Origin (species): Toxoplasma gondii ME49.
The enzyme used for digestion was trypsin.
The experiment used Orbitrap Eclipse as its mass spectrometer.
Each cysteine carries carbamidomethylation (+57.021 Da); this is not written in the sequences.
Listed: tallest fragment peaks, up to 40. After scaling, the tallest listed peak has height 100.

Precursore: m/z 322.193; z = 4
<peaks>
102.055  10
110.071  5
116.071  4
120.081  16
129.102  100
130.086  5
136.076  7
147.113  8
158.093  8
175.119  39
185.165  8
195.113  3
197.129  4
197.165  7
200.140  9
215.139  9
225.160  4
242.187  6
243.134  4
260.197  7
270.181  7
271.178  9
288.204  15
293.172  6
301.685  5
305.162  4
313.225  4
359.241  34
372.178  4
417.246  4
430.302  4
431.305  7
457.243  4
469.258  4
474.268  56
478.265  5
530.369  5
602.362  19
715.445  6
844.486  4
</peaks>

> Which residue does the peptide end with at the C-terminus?
Arginine, i.e. R.

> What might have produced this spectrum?
1. AKIEELKDALR (98%)

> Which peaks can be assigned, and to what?
immonium E 102.055 | y1-17 158.093 | y1 175.119 | b2 200.140 | internal IE-28 215.139 | internal KI 242.187 | internal IE 243.134 | y2-17 271.178 | y2 288.204 | y5-17^2 293.172 | y5^2 301.685 | b3 313.225 | y3 359.241 | internal IEE 372.178 | y4-17 457.243 | y4 474.268 | y8-18^2 478.265 | y5 602.362 | y6 715.445 | y7 844.486

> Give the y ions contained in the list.
y1, y2, y3, y4, y5, y6 and y7.